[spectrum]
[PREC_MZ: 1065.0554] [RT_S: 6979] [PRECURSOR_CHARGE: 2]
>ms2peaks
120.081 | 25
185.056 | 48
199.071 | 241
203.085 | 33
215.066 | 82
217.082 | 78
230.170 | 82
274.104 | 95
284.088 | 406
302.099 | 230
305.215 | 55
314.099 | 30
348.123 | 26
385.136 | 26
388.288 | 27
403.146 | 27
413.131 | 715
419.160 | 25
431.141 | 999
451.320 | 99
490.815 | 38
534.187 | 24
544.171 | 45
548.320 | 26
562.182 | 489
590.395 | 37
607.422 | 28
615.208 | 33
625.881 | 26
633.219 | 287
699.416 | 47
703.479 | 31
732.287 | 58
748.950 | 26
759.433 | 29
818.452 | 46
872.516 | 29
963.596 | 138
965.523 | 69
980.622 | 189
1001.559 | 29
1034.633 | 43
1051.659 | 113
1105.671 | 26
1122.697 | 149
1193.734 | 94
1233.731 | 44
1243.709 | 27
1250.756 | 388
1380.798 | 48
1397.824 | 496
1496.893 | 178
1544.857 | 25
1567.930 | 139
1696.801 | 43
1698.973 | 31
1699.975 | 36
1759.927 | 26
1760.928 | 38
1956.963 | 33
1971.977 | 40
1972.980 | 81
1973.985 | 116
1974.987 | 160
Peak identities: 451.32: y1 +K[TMTpro], 607.42: y2 +R, 980.62: y5 +PYL, 1051.66: y6 +A, 1122.70: y7 +A, 1193.73: y8 +A, 1250.76: y9 +G, 625.88: y9²⁺, 1397.82: y10 +F, 699.42: y10²⁺, 1496.89: y11 +V, 748.95: y11²⁺, 1567.93: y12 +A, 1698.97: y13 +M, 215.07: b2 +[Acetyl]-GD, 302.10: b3 +S, 431.14: b4 +E, 562.18: b5 +M, 633.22: b6 +A, 732.29: b7 +V, 590.40: y2-NH3, 703.48: y3-NH3, 963.60: y5-NH3, 1034.63: y6-NH3, 1105.67: y7-NH3, 1233.73: y9-NH3, 1380.80: y10-NH3, 284.09: b3-H2O, 413.13: b4-H2O, 544.17: b5-H2O, 615.21: b6-H2O, 274.10: a3, 403.15: a4, 534.19: a5, 199.07: int SE-H2O, 203.09: int MA, 217.08: int SE, 348.12: int SEM, 419.16: int SEMA, 120.08: imm F, 305.22: tag ion, 1699.98: y13 M+1
Top hit: [Acetyl]-GDSEMAVFGAAAPYLRK[TMTpro] (very high, 99%)
PTMs: acetylation on the N-terminus and a TMTpro tag on K17 | Monoisotopic mass: 2128.0948 Da | Source protein: Myosin-7 (MYH7, P12883) | Location: 2-18 | Protein's organism: Homo sapiens | Stretches of unproven order: G1-D2, P13-L15

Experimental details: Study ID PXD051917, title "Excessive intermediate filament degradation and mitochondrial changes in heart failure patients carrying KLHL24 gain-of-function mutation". Organism of origin: Homo sapiens. The digestion used trypsin. Peptides were fragmented with HCD and the spectra were recorded on Orbitrap Exploris 480.